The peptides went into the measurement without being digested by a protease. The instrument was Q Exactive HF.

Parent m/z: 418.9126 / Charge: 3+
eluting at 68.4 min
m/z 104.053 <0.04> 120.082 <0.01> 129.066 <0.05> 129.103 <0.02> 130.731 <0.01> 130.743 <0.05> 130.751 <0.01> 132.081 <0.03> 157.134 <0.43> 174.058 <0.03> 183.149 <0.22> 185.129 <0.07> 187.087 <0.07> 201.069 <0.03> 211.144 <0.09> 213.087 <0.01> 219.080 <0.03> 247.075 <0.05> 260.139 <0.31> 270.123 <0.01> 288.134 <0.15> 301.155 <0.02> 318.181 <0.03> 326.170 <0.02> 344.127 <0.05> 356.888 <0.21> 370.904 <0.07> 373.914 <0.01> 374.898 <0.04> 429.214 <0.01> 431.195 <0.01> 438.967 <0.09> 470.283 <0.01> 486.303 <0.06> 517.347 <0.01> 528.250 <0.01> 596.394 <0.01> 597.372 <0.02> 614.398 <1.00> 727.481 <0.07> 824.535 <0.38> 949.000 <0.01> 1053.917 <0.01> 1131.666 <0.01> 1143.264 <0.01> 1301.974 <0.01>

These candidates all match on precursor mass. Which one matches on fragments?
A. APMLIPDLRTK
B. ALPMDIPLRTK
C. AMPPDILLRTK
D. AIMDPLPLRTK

Candidate D: AIMDPLPLRTK. Matched ions (b and y): 1 for A, 5 for B, 1 for C and 8 for D.

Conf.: near certain
Matched peaks: 104.05 [immonium M], 129.10 [y(1)-H2O], 157.13 [a(2)], 183.15 [internal PL-CO], 185.13 [b(2)], 211.14 [internal PL], 213.09 [internal DP], 219.08 [internal MD-CO], 247.08 [internal MD], 326.17 [internal DPL], 344.13 [internal MDP], 431.20 [b(4)], 470.28 [y(8)²⁺], 517.35 [y(4)], 528.25 [b(5)], 596.39 [y(5)-H2O], 597.37 [y(5)-NH3], 614.40 [y(5)], 727.48 [y(6)], 824.54 [y(7)]